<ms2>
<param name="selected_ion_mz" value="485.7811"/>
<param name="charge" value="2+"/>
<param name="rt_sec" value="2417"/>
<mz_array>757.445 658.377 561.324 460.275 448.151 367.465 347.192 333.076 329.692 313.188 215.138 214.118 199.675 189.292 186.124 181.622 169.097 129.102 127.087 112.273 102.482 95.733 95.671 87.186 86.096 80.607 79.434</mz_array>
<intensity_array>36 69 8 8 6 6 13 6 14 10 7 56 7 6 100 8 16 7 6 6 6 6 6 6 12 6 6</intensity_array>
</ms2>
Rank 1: NVVPTIAEK
P(correct): 0.99
Modified residues: none
Calculated monoisotopic mass: 969.5495 Da
Explained intensity: 77%
Backbone bonds with an ion: 5 of 8
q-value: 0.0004
Precursor neutral mass: 969.548 Da
Explained peaks:
ion	m/z
immonium L/I	86.096
y1-H2O+	129.102
a2+	186.124
b2+	214.118
int. TI	215.138
b3+	313.188
y6++	329.692
y3+	347.192
y4+	460.275
y5+	561.324
y6+	658.377
y7+	757.445

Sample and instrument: The biological material was derived from Arabidopsis thaliana. Recorded for this sample: genotype: DCS2 overexpression (YFP tag); treatment: immunoprecipitation bait DCS2 (YFP tag). Enzymatic digestion was performed using trypsin. Note that the data were acquired on Orbitrap Fusion with HCD fragmentation.